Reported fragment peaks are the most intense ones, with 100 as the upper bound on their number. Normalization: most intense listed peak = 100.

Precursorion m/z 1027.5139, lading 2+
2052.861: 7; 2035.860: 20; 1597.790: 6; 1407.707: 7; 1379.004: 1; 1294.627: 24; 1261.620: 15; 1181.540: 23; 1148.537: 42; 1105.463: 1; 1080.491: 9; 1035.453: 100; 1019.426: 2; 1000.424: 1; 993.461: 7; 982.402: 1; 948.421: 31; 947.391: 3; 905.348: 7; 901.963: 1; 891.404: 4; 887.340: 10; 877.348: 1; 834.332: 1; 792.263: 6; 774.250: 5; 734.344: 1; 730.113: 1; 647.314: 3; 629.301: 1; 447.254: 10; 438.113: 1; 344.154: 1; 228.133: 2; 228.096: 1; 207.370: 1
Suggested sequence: TGYIKTELISVSEVHPSR with a calcium ion in place of two protons (+37.947 Da) (unlocalised)
ID confidence: 40%
Other possibilities: n/a
Neutral mass: 2053.013 Da
Peak labels: y8 948.421, y9 1035.453, y10 1148.537, y11 1261.620

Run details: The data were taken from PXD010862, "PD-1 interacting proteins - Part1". Organism: Mus musculus. The study identifies proteins interacting with the coinhibitory receptor PD-1 in primary mouse CD4+ effector T cells by affinity purification of endogenously Twin-Strep-tagged PD-1 followed by mass spectrometry. Cells from PD-1-OST knock-in mice and from wild-type control mice were left unstimulated or treated with pervanadate for 2, 5 or 15 min, in three independent biological replicates. The sample: material: CD4+ effector T cells; extract: Strep-Tactin affinity purification of PD-1 complexes. The sample was digested using trypsin. The spectra were recorded on Orbitrap Fusion Lumos. Fragment peaks have been charge-reduced to 1+ wherever their charge could be determined.